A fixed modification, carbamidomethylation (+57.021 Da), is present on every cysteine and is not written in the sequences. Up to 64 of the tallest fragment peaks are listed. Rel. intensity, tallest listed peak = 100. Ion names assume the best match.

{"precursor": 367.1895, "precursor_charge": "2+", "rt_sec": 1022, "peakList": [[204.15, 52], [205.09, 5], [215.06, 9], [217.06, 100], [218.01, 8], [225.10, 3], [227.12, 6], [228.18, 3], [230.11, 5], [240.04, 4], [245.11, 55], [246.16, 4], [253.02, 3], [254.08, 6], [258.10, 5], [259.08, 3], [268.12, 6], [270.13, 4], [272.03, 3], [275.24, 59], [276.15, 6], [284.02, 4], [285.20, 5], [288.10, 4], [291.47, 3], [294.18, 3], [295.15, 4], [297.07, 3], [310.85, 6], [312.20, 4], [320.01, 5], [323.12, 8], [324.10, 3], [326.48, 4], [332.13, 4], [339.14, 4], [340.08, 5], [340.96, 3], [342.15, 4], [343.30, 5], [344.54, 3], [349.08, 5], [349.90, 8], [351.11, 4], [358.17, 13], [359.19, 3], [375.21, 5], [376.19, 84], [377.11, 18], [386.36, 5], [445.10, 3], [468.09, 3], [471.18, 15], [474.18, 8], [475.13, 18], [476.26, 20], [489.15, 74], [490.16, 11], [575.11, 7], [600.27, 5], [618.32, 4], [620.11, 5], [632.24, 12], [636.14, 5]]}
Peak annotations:
  204.15 y2
  275.24 y3
  376.19 y4
  489.15 y5
  618.32 y6
  245.11 b2
  227.12 b2-H2O
  217.06 a2
  377.11 y4 M+1
  490.16 y5 M+1
Possible peptides:
1. DELTAGK (very strong)
Mods: none | Calculated monoisotopic mass: 732.3654 Da | Matched intensity: 60% | Backbone bonds with an ion: 5 of 6 | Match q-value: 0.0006 | Precursor neutral mass: 732.364 Da | Residues whose order the peaks leave open: G6-K7

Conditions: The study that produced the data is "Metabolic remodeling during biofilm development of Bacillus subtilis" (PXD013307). Source organism: Bacillus subtilis subsp. subtilis NCIB 3610 = ATCC 6051 = DSM 10. Conditions of this sample: strain: NCIB 3610; material: pellicle biofilm cells; time: 32 h. Cleaved with trypsin. The method of fragmentation was HCD. Fragment tolerance: 0.5 m/z.